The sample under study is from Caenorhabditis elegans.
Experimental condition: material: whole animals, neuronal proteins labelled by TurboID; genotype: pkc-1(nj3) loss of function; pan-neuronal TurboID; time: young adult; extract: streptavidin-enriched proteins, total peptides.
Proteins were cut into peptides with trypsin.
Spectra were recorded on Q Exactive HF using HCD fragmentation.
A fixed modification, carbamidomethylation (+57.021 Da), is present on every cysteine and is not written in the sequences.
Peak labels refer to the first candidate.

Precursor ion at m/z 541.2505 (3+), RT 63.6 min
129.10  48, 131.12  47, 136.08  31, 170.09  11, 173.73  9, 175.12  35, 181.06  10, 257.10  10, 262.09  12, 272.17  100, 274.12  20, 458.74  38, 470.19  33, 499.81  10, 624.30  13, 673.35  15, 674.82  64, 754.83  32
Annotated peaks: 175.12 is y(1) +R | 458.74 is y(7)++ | 624.30 is y(10)++ +SED | 674.82 is y(11)++ +T | 754.83 is y(12)++ +C | 274.12 is b(2) +LC | 262.09 is internal CT | 136.08 is imm. Y
Match: LCTSEDYADVHRR, 0.90
PTMs: only the fixed ones
Chemical formula: C66H104N22O24S
Error: -1.1 ppm
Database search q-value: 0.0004
Organism: Caenorhabditis elegans
Measured neutral mass: 1620.730 Da